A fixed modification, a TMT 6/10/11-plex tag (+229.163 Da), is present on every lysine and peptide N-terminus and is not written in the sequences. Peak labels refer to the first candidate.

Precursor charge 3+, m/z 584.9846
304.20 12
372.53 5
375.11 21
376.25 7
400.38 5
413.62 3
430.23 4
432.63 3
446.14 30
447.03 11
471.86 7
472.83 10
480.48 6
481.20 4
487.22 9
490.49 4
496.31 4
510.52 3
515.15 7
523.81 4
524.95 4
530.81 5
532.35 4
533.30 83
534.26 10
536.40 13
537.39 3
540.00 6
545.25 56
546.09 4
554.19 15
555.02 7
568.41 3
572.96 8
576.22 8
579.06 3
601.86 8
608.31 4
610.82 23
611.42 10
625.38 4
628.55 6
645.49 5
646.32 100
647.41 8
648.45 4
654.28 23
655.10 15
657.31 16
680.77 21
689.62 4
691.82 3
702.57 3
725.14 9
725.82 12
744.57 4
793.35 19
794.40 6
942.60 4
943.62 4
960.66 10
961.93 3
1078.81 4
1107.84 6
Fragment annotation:
* 304.20 = y2 +ER
* 375.11 = y3 +A
* 446.14 = y4 +A
* 533.30 = y5 +S
* 646.32 = y6 +I
* 793.35 = y7 +F
* 487.22 = b3 +AVS
* 657.31 = b5 +VA
* 430.23 = b7 2+ +SD
* 554.19 = b9 2+ +TF
* 610.82 = b10 2+ +I
* 654.28 = b11 2+ +S
* 725.82 = b13 2+ +AA
* 515.15 = y5-H2O
* 545.25 = b9-H2O 2+
* 601.86 = b10-H2O 2+
* 680.77 = b12-H2O 2+
* 376.25 = y3 isotope
* 447.03 = y4 isotope
* 534.26 = y5 isotope
* 647.41 = y6 isotope
* 794.40 = y7 isotope
Putative peptide: AVSVASDTFISAAER (very high, 99%)
Calculated mass: 1751.9257 Da
Precursor neutral mass: 1751.932 Da
Order not shown by the fragments: A1-S3, V4-A5, S6-D7, E14-R15

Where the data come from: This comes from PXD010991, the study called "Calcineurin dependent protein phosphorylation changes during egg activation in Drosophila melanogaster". The sample is from Drosophila melanogaster. Sample conditions: material: mature oocytes and activated unfertilized eggs (mixed in TMT set); extract: global proteome (high-pH reversed-phase fractions combined); mixed conditions: control and calcineurin-perturbed germline, oocyte and activated egg. Proteolysis was carried out with trypsin. Which instrument? Orbitrap Fusion. Fragment m/z values are accurate only to about 0.5.